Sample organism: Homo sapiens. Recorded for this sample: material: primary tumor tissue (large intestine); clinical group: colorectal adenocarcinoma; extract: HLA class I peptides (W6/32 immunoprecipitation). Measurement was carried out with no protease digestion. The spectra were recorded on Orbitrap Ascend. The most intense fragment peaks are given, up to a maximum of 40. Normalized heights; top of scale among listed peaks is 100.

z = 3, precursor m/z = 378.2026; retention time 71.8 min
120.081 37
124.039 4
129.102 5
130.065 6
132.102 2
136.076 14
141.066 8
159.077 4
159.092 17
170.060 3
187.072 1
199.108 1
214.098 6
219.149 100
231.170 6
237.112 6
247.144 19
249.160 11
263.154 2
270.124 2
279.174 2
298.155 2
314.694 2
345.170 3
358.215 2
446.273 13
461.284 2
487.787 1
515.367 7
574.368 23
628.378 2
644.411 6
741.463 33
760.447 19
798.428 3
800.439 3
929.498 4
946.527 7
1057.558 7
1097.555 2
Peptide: GEWWKARSL
Confidence in the match: secure
Modifications: none
Calculated monoisotopic mass: 1131.5825 Da
Cleavages seen: 5 of 8
Protein match: Tyrosine-protein kinase HCK (HCK, P08631)
Location: 112-120
Species: Homo sapiens
Precursor neutral mass: 1131.586 Da
Residues the ladder does not order: G1-E2, A6-S8
What each peak is: 574.368 is y5; 760.447 is y6; 159.092 is immonium W; 446.273 is y4; 946.527 is y7; 1057.558 is y8-H2O; 159.077 is a2; 929.498 is y7-NH3; 279.174 is y5-NH3 2+; 132.102 is y1; 187.072 is b2